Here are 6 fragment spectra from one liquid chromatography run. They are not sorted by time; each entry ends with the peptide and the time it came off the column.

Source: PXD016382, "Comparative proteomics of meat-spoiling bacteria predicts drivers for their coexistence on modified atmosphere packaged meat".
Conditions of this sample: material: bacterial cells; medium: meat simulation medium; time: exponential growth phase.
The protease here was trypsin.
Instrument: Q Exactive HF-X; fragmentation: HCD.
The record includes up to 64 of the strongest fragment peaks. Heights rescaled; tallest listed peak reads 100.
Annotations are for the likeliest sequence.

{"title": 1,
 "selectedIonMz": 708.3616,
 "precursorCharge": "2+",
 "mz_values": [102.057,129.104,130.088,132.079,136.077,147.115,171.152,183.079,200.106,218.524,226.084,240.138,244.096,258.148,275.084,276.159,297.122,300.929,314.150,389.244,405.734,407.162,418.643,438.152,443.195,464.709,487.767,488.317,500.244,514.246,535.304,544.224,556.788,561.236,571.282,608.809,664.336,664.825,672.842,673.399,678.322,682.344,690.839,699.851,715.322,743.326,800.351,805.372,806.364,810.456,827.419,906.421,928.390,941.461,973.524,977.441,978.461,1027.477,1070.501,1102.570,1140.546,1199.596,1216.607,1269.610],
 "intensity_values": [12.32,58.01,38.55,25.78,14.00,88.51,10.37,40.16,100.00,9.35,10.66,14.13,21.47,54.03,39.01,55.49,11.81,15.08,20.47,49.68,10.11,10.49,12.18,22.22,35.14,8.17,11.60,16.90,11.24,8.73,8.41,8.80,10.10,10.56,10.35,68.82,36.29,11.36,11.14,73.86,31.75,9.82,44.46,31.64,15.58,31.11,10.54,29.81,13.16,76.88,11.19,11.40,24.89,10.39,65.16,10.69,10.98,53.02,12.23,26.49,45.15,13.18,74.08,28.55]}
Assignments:
m/z 102.06: imm(E)
m/z 129.10: y1-18
m/z 130.09: y1-17
m/z 136.08: imm(Y)
m/z 147.12: y1
m/z 183.08: b2-17
m/z 200.11: b2
m/z 226.08: int(NE-18)
m/z 244.10: int(NE)
m/z 258.15: y2-18
m/z 276.16: y2
m/z 297.12: b3-17
m/z 314.15: b3
m/z 389.24: y3
m/z 405.73: y7^2
m/z 407.16: int(NEY)
m/z 443.20: b4
m/z 464.71: b8^2
m/z 488.32: y4
m/z 514.25: b9^2
m/z 544.22: int(NEYH)
m/z 608.81: y10^2
m/z 664.34: y11-17^2
m/z 672.84: y11^2
m/z 673.40: y6
m/z 699.85: parent-17^2
m/z 715.32: a6
m/z 743.33: b6
m/z 800.35: b7
m/z 810.46: y7
m/z 928.39: b8
m/z 973.52: y8
m/z 1027.48: b9
m/z 1102.57: y9
m/z 1140.55: b10
m/z 1199.60: y10-17
m/z 1216.61: y10
m/z 1269.61: b11
Putative IDs:
- AQNEYHGQVLEK (99%)
Eluted at 28.0 min

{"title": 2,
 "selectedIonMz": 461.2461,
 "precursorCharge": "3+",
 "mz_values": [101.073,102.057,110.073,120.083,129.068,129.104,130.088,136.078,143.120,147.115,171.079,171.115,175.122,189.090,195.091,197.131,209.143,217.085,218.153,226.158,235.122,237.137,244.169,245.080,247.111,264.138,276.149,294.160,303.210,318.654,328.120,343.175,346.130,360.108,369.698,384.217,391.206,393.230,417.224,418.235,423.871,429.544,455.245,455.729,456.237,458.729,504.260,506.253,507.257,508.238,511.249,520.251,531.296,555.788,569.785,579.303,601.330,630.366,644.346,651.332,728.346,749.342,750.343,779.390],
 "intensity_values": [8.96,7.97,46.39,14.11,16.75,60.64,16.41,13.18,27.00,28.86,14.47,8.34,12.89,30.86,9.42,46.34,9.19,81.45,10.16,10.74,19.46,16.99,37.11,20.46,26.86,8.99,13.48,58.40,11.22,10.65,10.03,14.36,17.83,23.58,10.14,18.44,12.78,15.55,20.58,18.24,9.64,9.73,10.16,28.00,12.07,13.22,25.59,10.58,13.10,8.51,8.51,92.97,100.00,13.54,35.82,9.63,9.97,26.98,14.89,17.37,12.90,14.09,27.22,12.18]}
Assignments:
m/z 102.06: imm(E)
m/z 110.07: imm(H)
m/z 129.10: y1-18
m/z 130.09: y1-17
m/z 147.12: y1
m/z 226.16: y2-18
m/z 244.17: y2
m/z 343.18: b3
m/z 369.70: y6^2
m/z 391.21: b7^2
m/z 455.25: parent-18^3
m/z 455.73: b8^2
m/z 511.25: b9-18^2
m/z 520.25: b9^2
m/z 569.79: b10^2
m/z 601.33: y5
m/z 644.35: b6
Putative IDs:
- RADLTSHEEVPK (99%)
Eluted at 27.2 min

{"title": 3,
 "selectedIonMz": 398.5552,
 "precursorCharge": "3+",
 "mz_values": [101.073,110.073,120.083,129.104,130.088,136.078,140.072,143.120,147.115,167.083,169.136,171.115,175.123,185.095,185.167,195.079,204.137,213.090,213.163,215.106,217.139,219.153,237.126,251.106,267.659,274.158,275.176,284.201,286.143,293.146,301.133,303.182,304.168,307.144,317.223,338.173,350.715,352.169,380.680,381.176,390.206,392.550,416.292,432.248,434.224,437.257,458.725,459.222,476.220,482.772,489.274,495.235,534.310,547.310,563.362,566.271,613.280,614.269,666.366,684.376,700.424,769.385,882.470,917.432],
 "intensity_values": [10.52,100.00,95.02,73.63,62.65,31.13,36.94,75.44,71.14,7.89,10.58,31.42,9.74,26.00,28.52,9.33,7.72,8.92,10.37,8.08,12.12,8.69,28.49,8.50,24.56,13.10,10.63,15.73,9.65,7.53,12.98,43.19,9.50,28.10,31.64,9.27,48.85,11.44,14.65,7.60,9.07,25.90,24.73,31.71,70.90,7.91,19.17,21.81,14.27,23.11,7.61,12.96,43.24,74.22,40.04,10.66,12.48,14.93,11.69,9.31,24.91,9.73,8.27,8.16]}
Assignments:
m/z 101.07: a1
m/z 110.07: imm(H)
m/z 120.08: imm(F)
m/z 129.10: y1-18
m/z 130.09: y1-17
m/z 136.08: imm(Y)
m/z 143.12: int(GI-28)
m/z 147.12: y1
m/z 171.12: int(GI)
m/z 213.09: b2-17
m/z 301.13: int(YH)
m/z 304.17: int(FVG)
m/z 307.14: b5-18^2
m/z 317.22: y3
m/z 350.72: y6^2
m/z 380.68: b6-18^2
m/z 392.55: parent-18^3
m/z 416.29: y4
m/z 432.25: y7^2
m/z 458.73: b8-18^2
m/z 459.22: b8-17^2
m/z 476.22: b4-18
m/z 482.77: y8^2
m/z 563.36: y5
m/z 613.28: b5-18
m/z 614.27: b5-17
m/z 700.42: y6
m/z 917.43: b8-17
Putative IDs:
- QTTYHFVGIK (99%)
Eluted at 39.4 min

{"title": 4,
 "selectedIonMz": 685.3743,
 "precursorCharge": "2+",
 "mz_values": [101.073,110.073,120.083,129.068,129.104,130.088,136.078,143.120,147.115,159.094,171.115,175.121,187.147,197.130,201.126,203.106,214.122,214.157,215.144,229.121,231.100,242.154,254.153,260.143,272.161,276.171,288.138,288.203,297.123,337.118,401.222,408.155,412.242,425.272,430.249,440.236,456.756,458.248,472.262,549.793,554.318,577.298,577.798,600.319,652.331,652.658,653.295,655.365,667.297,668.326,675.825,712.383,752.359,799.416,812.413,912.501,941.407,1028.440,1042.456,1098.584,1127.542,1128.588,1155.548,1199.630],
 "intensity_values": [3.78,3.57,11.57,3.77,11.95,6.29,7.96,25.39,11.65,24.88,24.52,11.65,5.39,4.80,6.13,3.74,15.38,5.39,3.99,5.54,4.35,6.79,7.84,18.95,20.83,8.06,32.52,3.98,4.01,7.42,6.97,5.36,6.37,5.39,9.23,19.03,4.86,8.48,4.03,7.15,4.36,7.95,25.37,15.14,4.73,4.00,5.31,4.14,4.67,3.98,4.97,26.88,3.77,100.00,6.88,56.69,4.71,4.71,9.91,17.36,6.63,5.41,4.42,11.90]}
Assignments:
m/z 110.07: imm(H)
m/z 143.12: a2
m/z 159.09: imm(W)
m/z 171.12: b2
m/z 175.12: y1
m/z 201.13: int(VT)
m/z 203.11: int(TE-28)
m/z 231.10: int(TE)
m/z 254.15: b3-18
m/z 260.14: int(TW-28)
m/z 272.16: b3
m/z 288.14: int(TW)
m/z 288.20: y2
m/z 401.22: int(TWI)
m/z 425.27: y3
m/z 430.25: a4
m/z 440.24: b4-18
m/z 456.76: y8^2
m/z 458.25: b4
m/z 549.79: y9^2
m/z 554.32: y4
m/z 600.32: y10^2
m/z 655.37: y5
m/z 712.38: y6
m/z 799.42: y7
m/z 912.50: y8
m/z 1098.58: y9
m/z 1199.63: y10
Putative IDs:
- AVTWISGTEHIR (99%)
Eluted at 42.0 min

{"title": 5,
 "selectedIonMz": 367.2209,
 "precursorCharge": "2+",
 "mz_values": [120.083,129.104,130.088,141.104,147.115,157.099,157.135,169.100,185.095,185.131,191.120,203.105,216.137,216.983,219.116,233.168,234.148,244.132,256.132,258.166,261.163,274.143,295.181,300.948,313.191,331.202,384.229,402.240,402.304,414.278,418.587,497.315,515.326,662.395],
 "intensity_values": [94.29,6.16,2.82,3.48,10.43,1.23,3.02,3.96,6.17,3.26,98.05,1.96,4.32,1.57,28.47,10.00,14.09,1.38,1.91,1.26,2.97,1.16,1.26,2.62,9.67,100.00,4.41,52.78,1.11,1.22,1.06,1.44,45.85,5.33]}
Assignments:
m/z 120.08: imm(F)
m/z 129.10: y1-18
m/z 130.09: y1-17
m/z 141.10: int(AP-28)
m/z 147.12: y1
m/z 157.10: int(PS-28)
m/z 157.14: int(IA-28)
m/z 169.10: int(AP)
m/z 185.10: int(PS)
m/z 185.13: int(IA)
m/z 191.12: a2
m/z 216.14: y2-18
m/z 219.12: b2
m/z 233.17: int(FI-28)
m/z 234.15: y2
m/z 256.13: int(APS)
m/z 258.17: y5^2
m/z 261.16: int(FI)
m/z 313.19: y3-18
m/z 331.20: y3
m/z 384.23: y4-18
m/z 402.24: y4
m/z 497.32: y5-18
m/z 515.33: y5
m/z 662.40: y6
Putative IDs:
- AFIAPSK (99%)
Eluted at 32.6 min

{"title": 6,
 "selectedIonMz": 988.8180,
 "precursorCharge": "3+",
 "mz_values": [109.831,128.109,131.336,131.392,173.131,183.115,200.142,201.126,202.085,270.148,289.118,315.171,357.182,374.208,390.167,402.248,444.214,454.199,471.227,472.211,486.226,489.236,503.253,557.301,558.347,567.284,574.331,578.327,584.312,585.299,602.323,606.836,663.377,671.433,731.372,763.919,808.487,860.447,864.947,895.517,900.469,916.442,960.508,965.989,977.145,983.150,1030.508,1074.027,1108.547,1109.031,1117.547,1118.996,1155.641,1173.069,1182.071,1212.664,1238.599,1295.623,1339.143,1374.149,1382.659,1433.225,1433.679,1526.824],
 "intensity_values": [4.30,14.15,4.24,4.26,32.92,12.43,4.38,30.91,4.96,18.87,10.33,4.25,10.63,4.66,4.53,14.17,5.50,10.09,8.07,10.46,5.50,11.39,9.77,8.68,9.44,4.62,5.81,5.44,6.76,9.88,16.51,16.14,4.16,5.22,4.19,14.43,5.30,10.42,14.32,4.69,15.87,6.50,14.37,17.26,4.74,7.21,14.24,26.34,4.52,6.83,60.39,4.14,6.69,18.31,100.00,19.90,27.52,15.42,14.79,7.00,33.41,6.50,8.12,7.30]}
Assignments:
m/z 173.13: a2
m/z 183.12: b2-18
m/z 201.13: b2
m/z 202.09: int(SN)
m/z 270.15: b3-18
m/z 289.12: int(SSN)
m/z 315.17: int(SNI)
m/z 357.18: b4-18
m/z 390.17: int(TSSN)
m/z 444.21: int(SNIE)
m/z 471.23: b5-18
m/z 472.21: b5-17
m/z 489.24: b5
m/z 558.35: y5
m/z 574.33: a6
m/z 578.33: y10^2
m/z 584.31: b6-18
m/z 585.30: b6-17
m/z 602.32: b6
m/z 606.84: y11^2
m/z 663.38: y12^2
m/z 671.43: y6
m/z 731.37: b7
m/z 763.92: y14^2
m/z 808.49: y7
m/z 864.95: y16^2
m/z 895.52: y8
m/z 900.47: y17^2
m/z 965.99: y18^2
m/z 983.15: parent-17^3
m/z 1030.51: y19^2
m/z 1074.03: y20^2
m/z 1108.55: y21-18^2
m/z 1109.03: y21-17^2
m/z 1117.55: y21^2
m/z 1155.64: y10
m/z 1173.07: y22-18^2
m/z 1182.07: y22^2
m/z 1212.66: y11
m/z 1238.60: y23^2
m/z 1295.62: y24^2
m/z 1339.14: y25^2
m/z 1374.15: y26-17^2
m/z 1382.66: y26^2
m/z 1526.82: y14
Putative IDs:
- VTSSNIESSEMASDSNIGPYSHLRPASK (99%)
Eluted at 41.2 min